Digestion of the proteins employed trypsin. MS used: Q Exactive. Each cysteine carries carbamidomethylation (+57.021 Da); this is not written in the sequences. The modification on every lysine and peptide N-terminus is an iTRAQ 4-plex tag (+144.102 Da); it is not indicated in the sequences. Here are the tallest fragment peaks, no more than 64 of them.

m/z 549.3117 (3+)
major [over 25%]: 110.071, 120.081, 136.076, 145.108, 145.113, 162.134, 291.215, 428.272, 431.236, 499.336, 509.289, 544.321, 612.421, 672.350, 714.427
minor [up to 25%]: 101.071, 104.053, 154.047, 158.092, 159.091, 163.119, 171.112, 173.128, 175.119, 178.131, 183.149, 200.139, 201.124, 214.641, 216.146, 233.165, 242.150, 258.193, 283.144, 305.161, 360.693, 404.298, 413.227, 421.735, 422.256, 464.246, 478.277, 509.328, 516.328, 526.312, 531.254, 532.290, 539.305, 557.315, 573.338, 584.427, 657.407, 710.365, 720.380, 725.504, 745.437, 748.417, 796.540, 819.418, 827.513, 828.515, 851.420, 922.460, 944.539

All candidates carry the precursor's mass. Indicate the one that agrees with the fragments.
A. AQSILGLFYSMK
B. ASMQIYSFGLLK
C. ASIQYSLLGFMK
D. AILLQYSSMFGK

A. The number of matched b and y ions is 11 for A, 3 for B, 4 for C and 2 for D.

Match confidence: 0.99
Identified fragments: 291.215 (y1), 120.081 (F immonium), 145.108 (tag ion), 714.427 (b6), 136.076 (Y immonium), 509.289 (y3), 672.350 (y4), 544.321 (b4), 431.236 (b3), 422.256 (y2), 516.328 (a4), 526.312 (b4-H2O), 104.053 (M immonium), 657.407 (b5), 413.227 (b3-H2O), 819.418 (y5), 828.515 (b7 13C), 827.513 (b7), 216.146 (b1), 171.112 (internal-LG), 173.128 (internal-SI-CO), 201.124 (internal-SI), 101.071 (Q immonium)